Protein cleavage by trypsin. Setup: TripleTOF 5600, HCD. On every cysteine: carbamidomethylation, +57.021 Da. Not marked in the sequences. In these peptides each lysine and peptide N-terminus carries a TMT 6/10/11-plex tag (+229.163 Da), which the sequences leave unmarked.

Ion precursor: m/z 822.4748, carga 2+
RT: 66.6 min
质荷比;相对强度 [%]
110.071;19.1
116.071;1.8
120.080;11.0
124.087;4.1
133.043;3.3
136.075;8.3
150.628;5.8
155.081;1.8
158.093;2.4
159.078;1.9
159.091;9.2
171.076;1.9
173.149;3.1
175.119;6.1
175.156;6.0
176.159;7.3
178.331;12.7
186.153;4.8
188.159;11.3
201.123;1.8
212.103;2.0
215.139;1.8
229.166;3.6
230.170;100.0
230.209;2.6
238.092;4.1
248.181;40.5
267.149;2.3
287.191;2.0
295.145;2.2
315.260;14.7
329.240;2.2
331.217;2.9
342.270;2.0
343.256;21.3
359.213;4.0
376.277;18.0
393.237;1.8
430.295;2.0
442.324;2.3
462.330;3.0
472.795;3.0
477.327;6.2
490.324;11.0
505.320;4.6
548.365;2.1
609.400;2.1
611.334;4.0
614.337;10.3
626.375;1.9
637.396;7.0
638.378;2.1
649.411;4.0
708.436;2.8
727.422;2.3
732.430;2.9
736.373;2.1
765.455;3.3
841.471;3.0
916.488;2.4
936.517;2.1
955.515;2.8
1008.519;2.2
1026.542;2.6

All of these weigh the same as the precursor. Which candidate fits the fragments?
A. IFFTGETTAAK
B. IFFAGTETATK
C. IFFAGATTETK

Selected: B, IFFAGTETATK.

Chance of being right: 99%
Assigned peaks: 120.080 = immonium F; 230.170 = intact tag; 315.260 = a1+; 343.256 = b1+; 376.277 = y1+; 462.330 = a2+; 477.327 = y2+; 490.324 = b2+; 548.365 = y3+; 609.400 = a3+; 637.396 = b3+; 649.411 = y4+; 708.436 = b4+; 765.455 = b5+; 936.517 = y7+